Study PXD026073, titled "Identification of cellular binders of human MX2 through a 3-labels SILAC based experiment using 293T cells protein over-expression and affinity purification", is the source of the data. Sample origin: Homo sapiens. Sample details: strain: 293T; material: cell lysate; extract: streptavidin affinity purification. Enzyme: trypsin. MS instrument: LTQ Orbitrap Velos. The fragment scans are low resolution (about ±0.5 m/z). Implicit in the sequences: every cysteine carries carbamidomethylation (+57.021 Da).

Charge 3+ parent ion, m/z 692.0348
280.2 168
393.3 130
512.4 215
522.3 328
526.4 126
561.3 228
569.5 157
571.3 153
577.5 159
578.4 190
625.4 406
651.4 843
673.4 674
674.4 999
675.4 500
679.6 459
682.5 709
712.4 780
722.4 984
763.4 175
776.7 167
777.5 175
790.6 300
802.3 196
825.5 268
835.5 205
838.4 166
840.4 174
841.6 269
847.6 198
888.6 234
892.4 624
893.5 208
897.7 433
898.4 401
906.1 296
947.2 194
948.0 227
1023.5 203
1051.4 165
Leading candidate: TK[Label:2H(4)]YSLQYYMGLAEELVR[Label:13C(6)], almost certain
Modified residues: a SILAC label on K2 and a heavy SILAC label on R17
Elemental formula: C88[13C]6H142[2H]4N22O28S
Monoisotopic mass: 2073.0850 Da
Share of listed intensity explained: 46%
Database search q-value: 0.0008
Protein match: Pyruvate carboxylase, mitochondrial (PC, P11498)
Location: 716-732
Protein's organism: Homo sapiens
Explained peaks: y2 (280.2), y3 (393.3), y9 2+ (512.4), y4 (522.3), b8 2+ (526.4), y5 (651.4), b12 2+ (712.4), y6 (722.4), y7 (835.5), b14 2+ (841.6), b7 (888.6), y8 (892.4), y8 M+1 (893.5), b15 2+ (897.7), b16 2+ (948.0), y9 (1023.5), b8 (1051.4)